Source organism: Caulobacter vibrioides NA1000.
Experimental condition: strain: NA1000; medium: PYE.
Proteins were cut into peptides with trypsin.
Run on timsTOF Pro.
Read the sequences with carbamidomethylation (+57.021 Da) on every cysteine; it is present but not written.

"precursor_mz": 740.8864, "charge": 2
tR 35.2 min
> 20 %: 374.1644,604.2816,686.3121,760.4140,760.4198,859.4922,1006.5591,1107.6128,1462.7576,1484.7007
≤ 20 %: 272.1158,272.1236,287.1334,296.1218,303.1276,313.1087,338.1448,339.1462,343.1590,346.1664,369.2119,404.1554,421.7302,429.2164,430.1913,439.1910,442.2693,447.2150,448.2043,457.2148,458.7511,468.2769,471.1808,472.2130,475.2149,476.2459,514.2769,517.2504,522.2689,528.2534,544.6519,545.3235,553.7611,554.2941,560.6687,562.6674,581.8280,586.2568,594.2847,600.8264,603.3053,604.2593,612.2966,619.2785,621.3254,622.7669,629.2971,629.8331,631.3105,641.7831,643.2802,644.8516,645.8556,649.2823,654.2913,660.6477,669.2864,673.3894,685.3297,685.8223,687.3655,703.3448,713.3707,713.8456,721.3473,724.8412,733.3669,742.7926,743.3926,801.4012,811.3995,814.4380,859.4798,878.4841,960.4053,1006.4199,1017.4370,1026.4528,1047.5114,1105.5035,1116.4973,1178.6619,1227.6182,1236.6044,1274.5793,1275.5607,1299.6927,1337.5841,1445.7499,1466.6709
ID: SSAGATFVSGADAVIK
Confidence in the match: 90%
Formula: C64H105N17O23; Share of listed intensity explained: 25%; Cleavages seen: 7 of 15; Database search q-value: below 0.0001; Species: Caulobacter vibrioides; Measured neutral mass: 1479.758 Da; Order not shown by the fragments: S1-G4, G10-A11, D12-K16
What each peak is: 760.4198 y8, 374.1644 b5, 1006.5591 y10, 604.2816 b7-18, 1107.6128 y11, 859.4922 y9, 475.2149 b6, 673.3894 y7, 721.3473 b8, 703.3448 b8-18, 1178.6619 y12, 303.1276 b4, 287.1334 int SAGA, 743.3926 y8-17, 644.8516 y14-18^2, 545.3235 y5, 421.7302 y9-17^2